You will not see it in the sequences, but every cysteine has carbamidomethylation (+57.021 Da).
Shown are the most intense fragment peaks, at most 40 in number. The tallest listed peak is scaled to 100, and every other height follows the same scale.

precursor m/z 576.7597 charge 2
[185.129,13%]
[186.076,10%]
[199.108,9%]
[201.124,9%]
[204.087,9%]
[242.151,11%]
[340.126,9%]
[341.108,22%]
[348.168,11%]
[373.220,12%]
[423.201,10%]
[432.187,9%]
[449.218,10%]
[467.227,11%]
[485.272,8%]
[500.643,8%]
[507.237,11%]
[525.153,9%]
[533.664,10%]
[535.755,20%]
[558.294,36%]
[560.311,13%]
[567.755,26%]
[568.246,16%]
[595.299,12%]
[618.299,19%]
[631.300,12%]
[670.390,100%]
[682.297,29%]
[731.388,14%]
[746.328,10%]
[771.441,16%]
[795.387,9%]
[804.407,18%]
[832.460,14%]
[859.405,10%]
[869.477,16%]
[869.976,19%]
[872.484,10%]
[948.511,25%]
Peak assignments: 423.201: y3 +M(+15.99)TR, 682.297: y5 +GW(+15.99), 795.387: y6 +L, 618.299: y5-CH4SO, 731.388: y6-CH4SO, 340.126: b4-H2O, 341.108: b4-NH3, 567.755: precursor-H2O^2, 568.246: precursor-NH3^2
Proposed sequence: QGGDLGW(+15.99)M(+15.99)TR [40%]
Measured neutral mass: 1151.505 Da

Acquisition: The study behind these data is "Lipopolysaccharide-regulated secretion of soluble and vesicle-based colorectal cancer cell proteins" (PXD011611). This sample is of Homo sapiens origin. The sample: health: colorectal cancer. The digestion used trypsin. The instrument was Q Exactive, and the fragmentation method was HCD.